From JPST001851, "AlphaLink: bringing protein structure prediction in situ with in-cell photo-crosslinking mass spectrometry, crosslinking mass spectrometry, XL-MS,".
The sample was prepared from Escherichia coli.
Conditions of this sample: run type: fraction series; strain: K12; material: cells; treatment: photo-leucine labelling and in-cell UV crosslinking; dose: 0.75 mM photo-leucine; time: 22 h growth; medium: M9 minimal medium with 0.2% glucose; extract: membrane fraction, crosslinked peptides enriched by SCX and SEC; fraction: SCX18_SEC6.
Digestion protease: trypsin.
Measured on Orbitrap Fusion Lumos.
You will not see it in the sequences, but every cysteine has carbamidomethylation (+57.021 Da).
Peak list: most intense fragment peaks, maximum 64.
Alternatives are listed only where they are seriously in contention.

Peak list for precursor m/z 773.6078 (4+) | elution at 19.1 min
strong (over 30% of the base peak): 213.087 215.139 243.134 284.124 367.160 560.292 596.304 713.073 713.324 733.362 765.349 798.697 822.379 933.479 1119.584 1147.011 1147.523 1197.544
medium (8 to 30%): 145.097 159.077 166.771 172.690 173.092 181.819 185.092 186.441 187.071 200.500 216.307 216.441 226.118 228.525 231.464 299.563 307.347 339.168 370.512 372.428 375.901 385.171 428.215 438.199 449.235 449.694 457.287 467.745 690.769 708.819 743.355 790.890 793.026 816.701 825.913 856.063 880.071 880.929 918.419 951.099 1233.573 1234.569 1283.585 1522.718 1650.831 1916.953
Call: LEPDATATGNNDNEKEGTDSVSIHFNSTK
Assignment confidence: 0.90
Competing matches: n/a
Elemental formula: C127H199N37O53
Calculated monoisotopic mass: 3090.4014 Da
Error: +0.2 ppm
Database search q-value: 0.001
Observed mass: 3090.402 Da
Peaks accounted for:
m/z 215.139: a2
m/z 284.124: internal-PDA
m/z 733.362: y6
m/z 713.324: y27++++ 13C
m/z 713.073: y27++++
m/z 1197.544: y22++
m/z 933.479: y8
m/z 1147.523: y21++ 13C
m/z 798.697: y22+++
m/z 243.134: b2
m/z 822.379: y23+++
m/z 596.304: y5
m/z 1147.011: y21++
m/z 560.292: y10++
m/z 1119.584: y10
m/z 856.063: y24+++
m/z 1283.585: y24++
m/z 385.171: internal-PDAT
m/z 880.929: y16-H2O++
m/z 449.235: y4